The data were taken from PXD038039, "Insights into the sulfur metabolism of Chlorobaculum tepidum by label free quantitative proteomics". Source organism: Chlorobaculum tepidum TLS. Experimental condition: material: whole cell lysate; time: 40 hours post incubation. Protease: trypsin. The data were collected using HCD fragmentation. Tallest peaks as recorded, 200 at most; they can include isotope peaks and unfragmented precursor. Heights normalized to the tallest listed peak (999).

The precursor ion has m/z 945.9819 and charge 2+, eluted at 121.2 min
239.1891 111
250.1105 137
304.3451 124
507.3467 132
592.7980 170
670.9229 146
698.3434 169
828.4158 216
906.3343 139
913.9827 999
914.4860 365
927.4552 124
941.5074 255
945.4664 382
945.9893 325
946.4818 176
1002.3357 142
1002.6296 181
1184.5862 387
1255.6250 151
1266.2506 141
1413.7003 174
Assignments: b8 at 828.42; b9 at 941.51; b11 at 1184.59; b11²⁺ at 592.80; b12 at 1255.63; b14 at 1413.70; b14-H2O²⁺ at 698.34; prec-CH4SO²⁺ at 913.98; prec-CH4SO²⁺+i at 914.49
Ranked matches: {"RPSDVTTAIQDATGM(ox)ALK": "90%"}
Chemical formula: C78H135N23O29S | Share of listed intensity explained: 56% | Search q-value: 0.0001 | Species: Chlorobaculum tepidum | Precursor neutral mass: 1889.949 Da